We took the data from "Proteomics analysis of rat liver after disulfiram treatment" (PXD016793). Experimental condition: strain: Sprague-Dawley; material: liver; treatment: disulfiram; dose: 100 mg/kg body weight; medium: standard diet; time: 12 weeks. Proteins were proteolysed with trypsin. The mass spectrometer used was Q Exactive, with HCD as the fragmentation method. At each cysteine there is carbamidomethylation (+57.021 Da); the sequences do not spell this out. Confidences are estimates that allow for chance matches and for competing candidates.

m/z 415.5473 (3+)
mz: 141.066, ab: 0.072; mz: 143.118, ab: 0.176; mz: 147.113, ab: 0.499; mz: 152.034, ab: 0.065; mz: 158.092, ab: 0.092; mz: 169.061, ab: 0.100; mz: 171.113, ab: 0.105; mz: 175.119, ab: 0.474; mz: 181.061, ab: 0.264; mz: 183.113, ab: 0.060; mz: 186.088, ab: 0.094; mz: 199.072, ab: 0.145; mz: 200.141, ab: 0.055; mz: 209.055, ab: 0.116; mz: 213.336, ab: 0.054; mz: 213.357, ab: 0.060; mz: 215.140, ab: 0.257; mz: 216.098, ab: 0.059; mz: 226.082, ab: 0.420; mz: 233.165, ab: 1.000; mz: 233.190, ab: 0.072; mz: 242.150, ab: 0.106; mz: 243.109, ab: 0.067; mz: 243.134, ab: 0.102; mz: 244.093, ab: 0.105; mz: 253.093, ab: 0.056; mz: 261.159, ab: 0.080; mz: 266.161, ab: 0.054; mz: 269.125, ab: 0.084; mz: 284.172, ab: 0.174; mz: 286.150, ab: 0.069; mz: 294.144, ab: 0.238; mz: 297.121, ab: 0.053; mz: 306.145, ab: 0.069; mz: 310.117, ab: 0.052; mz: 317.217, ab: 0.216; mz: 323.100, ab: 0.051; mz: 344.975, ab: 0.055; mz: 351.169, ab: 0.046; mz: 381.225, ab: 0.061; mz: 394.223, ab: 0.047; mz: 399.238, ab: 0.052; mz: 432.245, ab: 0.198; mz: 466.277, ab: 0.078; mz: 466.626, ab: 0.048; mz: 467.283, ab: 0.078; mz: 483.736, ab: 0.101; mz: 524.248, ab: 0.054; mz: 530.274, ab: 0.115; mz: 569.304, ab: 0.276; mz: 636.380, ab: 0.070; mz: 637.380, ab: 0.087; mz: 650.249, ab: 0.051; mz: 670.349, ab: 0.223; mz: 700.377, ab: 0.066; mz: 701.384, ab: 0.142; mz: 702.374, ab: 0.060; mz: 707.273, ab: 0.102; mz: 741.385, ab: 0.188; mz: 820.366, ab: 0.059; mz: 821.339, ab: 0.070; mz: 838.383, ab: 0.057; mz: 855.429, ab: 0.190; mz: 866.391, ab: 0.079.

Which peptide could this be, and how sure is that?
FIENATHDGLK (confidence 99%)

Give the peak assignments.
- 147.113: y1
- 317.217: y3
- 432.245: y4
- 569.304: y5
- 670.349: y6
- 741.385: y7
- 855.429: y8
- 261.159: b2
- 483.736: y9-H2O++
- 233.165: a2
- 310.117: HDG internal

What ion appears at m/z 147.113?
mz=147.113; ion=y1; description=the last residue (K), charge 1+